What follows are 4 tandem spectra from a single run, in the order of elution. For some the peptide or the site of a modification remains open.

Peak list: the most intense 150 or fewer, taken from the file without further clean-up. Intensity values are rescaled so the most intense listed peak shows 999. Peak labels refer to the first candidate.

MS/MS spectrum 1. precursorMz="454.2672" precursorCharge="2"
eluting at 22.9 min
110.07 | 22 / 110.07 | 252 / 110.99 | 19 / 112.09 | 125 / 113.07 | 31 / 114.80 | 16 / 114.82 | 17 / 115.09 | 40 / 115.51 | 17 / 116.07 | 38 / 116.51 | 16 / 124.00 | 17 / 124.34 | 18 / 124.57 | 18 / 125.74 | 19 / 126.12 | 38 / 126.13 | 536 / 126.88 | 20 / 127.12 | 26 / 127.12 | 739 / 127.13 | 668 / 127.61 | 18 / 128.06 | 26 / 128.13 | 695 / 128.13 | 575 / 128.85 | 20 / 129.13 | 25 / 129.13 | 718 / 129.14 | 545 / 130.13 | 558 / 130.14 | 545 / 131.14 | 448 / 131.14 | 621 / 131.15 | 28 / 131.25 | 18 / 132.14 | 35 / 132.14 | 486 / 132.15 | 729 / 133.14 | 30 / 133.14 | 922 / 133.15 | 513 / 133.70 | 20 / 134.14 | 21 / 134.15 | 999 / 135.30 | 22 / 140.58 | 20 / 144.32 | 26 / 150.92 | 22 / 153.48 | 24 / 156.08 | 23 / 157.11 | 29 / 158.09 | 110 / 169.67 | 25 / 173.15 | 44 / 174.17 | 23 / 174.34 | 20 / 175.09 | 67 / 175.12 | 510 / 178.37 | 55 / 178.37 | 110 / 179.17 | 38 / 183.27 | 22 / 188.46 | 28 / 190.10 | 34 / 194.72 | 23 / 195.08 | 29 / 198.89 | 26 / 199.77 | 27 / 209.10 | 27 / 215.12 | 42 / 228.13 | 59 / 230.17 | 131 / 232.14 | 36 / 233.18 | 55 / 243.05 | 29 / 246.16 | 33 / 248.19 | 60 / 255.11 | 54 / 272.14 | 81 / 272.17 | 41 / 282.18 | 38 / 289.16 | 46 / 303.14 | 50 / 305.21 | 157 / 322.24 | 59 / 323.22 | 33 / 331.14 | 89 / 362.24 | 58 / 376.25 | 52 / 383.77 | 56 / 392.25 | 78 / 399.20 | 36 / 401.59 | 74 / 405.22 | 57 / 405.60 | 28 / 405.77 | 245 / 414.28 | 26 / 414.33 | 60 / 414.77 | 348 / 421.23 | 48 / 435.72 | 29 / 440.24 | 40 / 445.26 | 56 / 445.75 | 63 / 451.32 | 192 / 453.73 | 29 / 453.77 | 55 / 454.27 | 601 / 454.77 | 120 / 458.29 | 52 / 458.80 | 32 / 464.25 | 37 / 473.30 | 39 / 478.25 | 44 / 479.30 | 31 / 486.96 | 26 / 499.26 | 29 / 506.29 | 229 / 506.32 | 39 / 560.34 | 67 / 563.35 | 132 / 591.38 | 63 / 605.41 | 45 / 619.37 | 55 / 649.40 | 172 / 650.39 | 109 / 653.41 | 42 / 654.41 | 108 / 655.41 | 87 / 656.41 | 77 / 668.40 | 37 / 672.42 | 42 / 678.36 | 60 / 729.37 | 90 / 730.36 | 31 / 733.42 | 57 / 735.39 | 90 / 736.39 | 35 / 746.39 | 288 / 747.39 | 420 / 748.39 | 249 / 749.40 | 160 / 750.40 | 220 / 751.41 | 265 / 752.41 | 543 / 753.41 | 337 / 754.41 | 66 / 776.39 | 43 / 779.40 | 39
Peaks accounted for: y1 = 175.12, y2 = 232.14, y3 = 289.16, b1 = 362.24, b3 = 506.29, b4 = 619.37, b6 = 733.42, y1-H2O = 157.11, y1-NH3 = 158.09, y2-NH3 = 215.12, y3-NH3 = 272.14, a4 = 591.38, p-H2O^2 = 445.26, p-NH3^2 = 445.75, p^2 = 454.27, imm. R-NH3 = 112.09, cleaved tag = 305.21, reporter ion = 126.12, reporter ion = 126.13, reporter ion = 127.12, reporter ion = 127.12, reporter ion = 127.13, reporter ion = 128.13, reporter ion = 128.13, reporter ion = 129.13, reporter ion = 129.13, reporter ion = 129.14, reporter ion = 130.13, reporter ion = 130.14, reporter ion = 131.14, reporter ion = 131.14, reporter ion = 131.15, reporter ion = 132.14, reporter ion = 132.14, reporter ion = 132.15, reporter ion = 133.14, reporter ion = 133.14, reporter ion = 133.15, reporter ion = 134.14, reporter ion = 134.15, p^2 13C = 454.77
ID: [TMTpro]-GSGLGGR
Certainty: weak, 45%
Close rivals: [TMTpro]-GSGIGGR (weak, 45%)
The sequence fits with Ile and with Leu.

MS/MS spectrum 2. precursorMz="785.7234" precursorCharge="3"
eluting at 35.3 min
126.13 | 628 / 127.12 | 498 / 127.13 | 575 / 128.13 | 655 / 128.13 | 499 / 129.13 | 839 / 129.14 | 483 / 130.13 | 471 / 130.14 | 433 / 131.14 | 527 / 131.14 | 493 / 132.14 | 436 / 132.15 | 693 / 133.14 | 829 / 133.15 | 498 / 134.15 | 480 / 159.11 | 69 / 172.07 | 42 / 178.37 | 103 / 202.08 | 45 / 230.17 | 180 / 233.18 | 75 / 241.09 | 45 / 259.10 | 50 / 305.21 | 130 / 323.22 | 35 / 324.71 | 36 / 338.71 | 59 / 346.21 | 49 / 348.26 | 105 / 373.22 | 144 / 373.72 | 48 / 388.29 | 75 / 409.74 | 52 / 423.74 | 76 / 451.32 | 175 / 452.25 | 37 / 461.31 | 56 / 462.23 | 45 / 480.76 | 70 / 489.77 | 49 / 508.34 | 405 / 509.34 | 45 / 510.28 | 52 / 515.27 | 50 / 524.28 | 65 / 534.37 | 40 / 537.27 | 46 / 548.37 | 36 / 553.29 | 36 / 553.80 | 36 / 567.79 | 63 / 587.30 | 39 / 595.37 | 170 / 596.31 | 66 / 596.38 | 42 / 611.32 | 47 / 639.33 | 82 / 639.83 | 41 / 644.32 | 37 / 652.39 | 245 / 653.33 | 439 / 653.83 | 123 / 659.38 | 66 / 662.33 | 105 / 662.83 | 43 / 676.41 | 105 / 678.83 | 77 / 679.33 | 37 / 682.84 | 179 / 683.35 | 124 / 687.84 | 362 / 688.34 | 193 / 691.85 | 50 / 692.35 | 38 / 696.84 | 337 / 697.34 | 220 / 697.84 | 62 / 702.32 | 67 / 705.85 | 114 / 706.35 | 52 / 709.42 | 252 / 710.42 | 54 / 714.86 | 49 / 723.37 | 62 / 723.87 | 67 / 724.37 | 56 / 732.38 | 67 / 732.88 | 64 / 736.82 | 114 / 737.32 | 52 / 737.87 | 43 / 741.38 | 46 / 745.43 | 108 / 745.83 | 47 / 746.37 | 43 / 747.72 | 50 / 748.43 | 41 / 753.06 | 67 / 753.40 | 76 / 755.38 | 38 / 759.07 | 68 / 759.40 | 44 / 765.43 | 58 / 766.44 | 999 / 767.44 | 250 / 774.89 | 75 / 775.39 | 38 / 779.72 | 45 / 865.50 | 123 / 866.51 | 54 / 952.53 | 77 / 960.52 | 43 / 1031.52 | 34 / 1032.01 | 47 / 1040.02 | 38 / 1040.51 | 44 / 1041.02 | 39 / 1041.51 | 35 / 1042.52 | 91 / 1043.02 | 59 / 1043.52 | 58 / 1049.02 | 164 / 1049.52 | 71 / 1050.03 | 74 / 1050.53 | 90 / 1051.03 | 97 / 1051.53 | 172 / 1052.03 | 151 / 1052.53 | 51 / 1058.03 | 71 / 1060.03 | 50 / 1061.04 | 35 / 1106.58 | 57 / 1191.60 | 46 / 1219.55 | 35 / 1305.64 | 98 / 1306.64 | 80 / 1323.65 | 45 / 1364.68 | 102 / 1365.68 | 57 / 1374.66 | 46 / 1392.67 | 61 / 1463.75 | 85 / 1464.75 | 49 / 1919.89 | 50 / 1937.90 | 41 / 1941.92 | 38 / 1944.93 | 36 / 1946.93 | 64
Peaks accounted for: y1 = 451.32, y2 = 508.34, y3 = 595.37, y4 = 652.39, y5 = 709.42, y6 = 766.44, y7 = 865.50, y8 = 952.53, b1 = 461.31, b3 = 676.41, b3^2 = 338.71, b11^2 = 702.32, b12^2 = 745.83, y5-H2O^2 = 346.21, y6-H2O = 748.43, y10-NH3 = 1106.58, y10-H2O^2 = 553.29, y10-NH3^2 = 553.80, b3-NH3 = 659.38, b4-H3PO4 = 745.43, b4-H3PO4^2 = 373.22, b5-H3PO4^2 = 423.74, b6-H3PO4^2 = 452.25, b7-H3PO4 = 960.52, b7-H3PO4^2 = 480.76, b8-H3PO4^2 = 524.28, b9-H3PO4^2 = 567.79, b10-H3PO4 = 1191.60, b10-H3PO4^2 = 596.31, b11-H3PO4 = 1305.64, b11-H3PO4^2 = 653.33, b12-H3PO4 = 1392.67, b12-H3PO4^2 = 696.84, b12-H2O^2 = 736.82, b13-H3PO4^2 = 746.37, b14-H3PO4^2 = 774.89, a2 = 534.37, p-H3PO4^3 = 753.06, p-H2O^3 = 779.72, int GN = 172.07, int NS = 202.08, int SGN-H2O = 241.09, int SGN = 259.10, cleaved tag = 305.21, reporter ion = 126.13, reporter ion = 127.12, reporter ion = 127.13, reporter ion = 128.13, reporter ion = 128.13, reporter ion = 129.13, reporter ion = 129.14, reporter ion = 130.13, reporter ion = 130.14, reporter ion = 131.14, reporter ion = 131.14, reporter ion = 132.14, reporter ion = 132.15, reporter ion = 133.14, reporter ion = 133.15, reporter ion = 134.15, b4-H3PO4^2 13C = 373.72, y2 13C = 509.34, y3 13C = 596.38, b11-H3PO4^2 13C = 653.83, b12-H3PO4^2 13C = 697.34, b12-H3PO4^2 13C2 = 697.84, y5 13C = 710.42, b12-H2O^2 13C = 737.32, p-H3PO4^3 13C = 753.40, y6 13C = 767.44, b14-H3PO4^2 13C = 775.39, y7 13C = 866.51, b11-H3PO4 13C = 1306.64
ID: [TMTpro]-RTNS[Phospho]TGGSSGNSVGGGSGK[TMTpro]
Certainty: very strong, 98%
Molecular formula: C78[13C]14H158N27[15N]4O38P; Matched intensity: 74%; Residues whose order the peaks leave open: T2-N3, S4-N11

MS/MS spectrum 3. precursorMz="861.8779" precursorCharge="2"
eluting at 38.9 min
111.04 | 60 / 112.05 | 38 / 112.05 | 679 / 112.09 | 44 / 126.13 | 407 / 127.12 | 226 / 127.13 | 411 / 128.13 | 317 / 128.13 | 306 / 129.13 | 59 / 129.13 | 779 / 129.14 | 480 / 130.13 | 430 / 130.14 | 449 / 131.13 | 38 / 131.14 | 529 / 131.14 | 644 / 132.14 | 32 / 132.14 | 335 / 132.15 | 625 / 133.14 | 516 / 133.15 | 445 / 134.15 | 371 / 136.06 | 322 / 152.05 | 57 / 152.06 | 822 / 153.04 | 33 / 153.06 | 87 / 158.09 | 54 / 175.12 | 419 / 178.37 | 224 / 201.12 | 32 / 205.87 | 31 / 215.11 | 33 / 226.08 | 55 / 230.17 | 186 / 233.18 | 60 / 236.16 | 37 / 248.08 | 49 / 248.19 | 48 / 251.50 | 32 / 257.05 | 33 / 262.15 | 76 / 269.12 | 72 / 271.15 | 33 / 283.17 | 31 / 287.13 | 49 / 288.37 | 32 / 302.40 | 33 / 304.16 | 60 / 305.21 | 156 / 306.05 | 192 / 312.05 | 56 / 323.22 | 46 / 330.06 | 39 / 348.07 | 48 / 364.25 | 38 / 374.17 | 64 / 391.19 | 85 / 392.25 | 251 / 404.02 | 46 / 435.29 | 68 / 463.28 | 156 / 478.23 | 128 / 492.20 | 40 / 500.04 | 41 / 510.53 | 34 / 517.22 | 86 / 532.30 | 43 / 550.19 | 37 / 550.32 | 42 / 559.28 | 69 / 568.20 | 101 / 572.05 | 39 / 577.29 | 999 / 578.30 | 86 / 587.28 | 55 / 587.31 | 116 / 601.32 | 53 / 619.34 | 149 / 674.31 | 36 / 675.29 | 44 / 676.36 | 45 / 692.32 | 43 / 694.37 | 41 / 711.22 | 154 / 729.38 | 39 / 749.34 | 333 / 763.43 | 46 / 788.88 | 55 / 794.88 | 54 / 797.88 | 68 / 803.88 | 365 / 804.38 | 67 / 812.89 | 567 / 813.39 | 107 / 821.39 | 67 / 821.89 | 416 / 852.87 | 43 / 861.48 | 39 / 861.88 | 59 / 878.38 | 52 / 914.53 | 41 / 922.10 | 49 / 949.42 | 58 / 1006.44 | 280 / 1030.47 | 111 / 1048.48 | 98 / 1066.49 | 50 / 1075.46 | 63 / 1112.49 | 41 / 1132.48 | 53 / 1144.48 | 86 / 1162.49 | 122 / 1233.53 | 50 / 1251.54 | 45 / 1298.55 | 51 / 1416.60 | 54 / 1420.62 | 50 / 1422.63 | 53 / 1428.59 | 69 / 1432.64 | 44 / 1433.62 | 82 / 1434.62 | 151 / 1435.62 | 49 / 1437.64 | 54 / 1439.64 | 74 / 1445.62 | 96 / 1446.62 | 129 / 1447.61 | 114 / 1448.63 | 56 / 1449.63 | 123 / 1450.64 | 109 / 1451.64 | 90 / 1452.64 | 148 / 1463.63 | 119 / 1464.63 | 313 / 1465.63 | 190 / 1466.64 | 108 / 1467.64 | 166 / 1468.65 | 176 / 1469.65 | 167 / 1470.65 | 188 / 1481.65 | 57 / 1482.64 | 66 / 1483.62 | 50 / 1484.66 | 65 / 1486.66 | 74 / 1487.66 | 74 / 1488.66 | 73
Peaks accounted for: y1 = 175.12, y2 = 304.16, y3 = 391.19, y4 = 478.23, y5 = 577.29, y6 = 692.32, y7 = 749.34, y8 = 878.38, y9 = 949.42, y10 = 1006.44, b1 = 392.25, b2 = 463.28, b3 = 550.32, y1-NH3 = 158.09, y2-NH3 = 287.13, y3-NH3 = 374.17, y5-H2O = 559.28, y6-H2O = 674.31, y6-NH3 = 675.29, y11-H3PO4 = 1075.46, y12-H3PO4 = 1162.49, y13-H3PO4 = 1233.53, b3-H2O = 532.30, b4-H3PO4 = 619.34, b5-H3PO4 = 676.36, b9-H3PO4 = 1048.48, a1 = 364.25, a2 = 435.29, p-H3PO4^2 = 812.89, p-H2O^2 = 852.87, p^2 = 861.88, imm. R-NH3 = 112.09, cleaved tag = 305.21, reporter ion = 126.13, reporter ion = 127.12, reporter ion = 127.13, reporter ion = 128.13, reporter ion = 128.13, reporter ion = 129.13, reporter ion = 129.13, reporter ion = 129.14, reporter ion = 130.13, reporter ion = 130.14, reporter ion = 131.13, reporter ion = 131.14, reporter ion = 131.14, reporter ion = 132.14, reporter ion = 132.14, reporter ion = 132.15, reporter ion = 133.14, reporter ion = 133.15, reporter ion = 134.15, y5 13C = 578.30, p-H3PO4^2 13C = 813.39
ID: [TMTpro]-SASS[Phospho]GAEGDVSSER
Certainty: very strong, 98%
Molecular formula: C58[13C]7H109N18[15N]2O32P; Matched intensity: 56%; Residues whose order the peaks leave open: none

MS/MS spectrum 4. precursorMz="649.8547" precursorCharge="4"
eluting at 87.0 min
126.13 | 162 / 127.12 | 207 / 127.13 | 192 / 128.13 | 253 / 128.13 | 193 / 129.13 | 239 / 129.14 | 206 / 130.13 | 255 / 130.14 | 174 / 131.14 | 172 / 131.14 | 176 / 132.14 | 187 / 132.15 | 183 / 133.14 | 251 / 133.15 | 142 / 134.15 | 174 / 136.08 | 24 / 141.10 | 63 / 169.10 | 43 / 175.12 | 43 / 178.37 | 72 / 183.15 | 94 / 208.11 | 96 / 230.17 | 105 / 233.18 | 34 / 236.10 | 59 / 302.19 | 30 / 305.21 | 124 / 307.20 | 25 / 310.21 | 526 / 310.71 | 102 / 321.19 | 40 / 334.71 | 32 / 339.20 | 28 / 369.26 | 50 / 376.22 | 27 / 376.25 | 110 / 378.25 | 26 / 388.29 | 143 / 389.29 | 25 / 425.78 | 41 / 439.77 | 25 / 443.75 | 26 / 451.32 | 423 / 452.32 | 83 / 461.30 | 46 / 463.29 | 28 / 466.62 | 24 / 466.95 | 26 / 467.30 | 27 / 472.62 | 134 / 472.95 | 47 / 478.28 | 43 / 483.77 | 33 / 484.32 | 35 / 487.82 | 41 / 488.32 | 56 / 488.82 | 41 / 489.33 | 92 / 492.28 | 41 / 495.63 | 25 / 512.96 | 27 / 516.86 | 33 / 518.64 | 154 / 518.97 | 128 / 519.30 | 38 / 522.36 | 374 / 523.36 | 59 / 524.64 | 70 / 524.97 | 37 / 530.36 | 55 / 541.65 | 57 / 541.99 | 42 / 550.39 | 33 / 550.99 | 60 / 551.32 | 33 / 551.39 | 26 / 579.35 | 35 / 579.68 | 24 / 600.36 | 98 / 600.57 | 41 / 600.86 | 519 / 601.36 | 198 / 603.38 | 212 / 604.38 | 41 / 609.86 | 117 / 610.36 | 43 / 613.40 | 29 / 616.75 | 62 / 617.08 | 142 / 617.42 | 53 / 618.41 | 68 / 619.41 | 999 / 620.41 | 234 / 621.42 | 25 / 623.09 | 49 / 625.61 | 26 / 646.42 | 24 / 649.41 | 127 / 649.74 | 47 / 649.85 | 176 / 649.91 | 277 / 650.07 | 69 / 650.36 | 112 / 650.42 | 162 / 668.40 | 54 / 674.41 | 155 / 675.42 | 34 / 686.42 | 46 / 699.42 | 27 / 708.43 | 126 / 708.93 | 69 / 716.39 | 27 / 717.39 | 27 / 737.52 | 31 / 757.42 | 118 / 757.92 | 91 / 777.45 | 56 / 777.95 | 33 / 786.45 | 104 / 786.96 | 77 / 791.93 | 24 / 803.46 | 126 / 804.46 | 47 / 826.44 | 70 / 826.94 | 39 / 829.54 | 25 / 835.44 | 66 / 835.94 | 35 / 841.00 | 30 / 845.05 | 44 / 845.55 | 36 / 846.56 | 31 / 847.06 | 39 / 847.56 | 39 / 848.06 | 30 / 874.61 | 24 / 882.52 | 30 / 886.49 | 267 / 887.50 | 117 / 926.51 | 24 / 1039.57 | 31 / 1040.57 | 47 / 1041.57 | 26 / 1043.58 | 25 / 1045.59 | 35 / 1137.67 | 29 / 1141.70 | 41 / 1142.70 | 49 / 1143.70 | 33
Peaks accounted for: y1 = 451.32, y2 = 522.36, y3 = 619.41, y3^2 = 310.21, y5 = 829.54, b1 = 376.25, b2 = 489.33, b3 = 603.38, b4 = 674.41, b5 = 803.46, b8^2 = 757.42, b6-H3PO4 = 886.49, b8-H3PO4^2 = 708.43, b9-H2O^2 = 791.93, b10-H3PO4^2 = 835.44, a4 = 646.42, p^4 = 649.85, int PA-CO = 141.10, int PA = 169.10, int PK[TMTpro] = 530.36, cleaved tag = 305.21, reporter ion = 126.13, reporter ion = 127.12, reporter ion = 127.13, reporter ion = 128.13, reporter ion = 128.13, reporter ion = 129.13, reporter ion = 129.14, reporter ion = 130.13, reporter ion = 130.14, reporter ion = 131.14, reporter ion = 131.14, reporter ion = 132.14, reporter ion = 132.15, reporter ion = 133.14, reporter ion = 133.15, reporter ion = 134.15, y3^2 13C = 310.71, y1 13C = 452.32, y2 13C = 523.36, b3 13C = 604.38, y3 13C = 620.41, y3 13C2 = 621.42, b4 13C = 675.42, b8-H3PO4^2 13C = 708.93, b8^2 13C = 757.92, b5 13C = 804.46, b10-H3PO4^2 13C = 835.94, b6-H3PO4 13C = 887.50
ID: [TMTpro]-ALNAET[Phospho]PK[TMTpro]SS[Phospho]PLPAK[TMTpro]
Certainty: moderate, 65%
Close rivals: [TMTpro]-ALNAET[Phospho]PK[TMTpro]S[Phospho]SPLPAK[TMTpro] (very weak, 30%)
The doubt is over which residue is modified.

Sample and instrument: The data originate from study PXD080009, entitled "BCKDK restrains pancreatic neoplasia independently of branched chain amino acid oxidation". Taxonomy: Mus musculus. Sample conditions: material: pancreas tissue; extract: phosphopeptide enrichment (Fe-NTA). Protein cleavage by trypsin. Acquisition details: instrument Orbitrap Fusion Lumos, fragmentation HCD.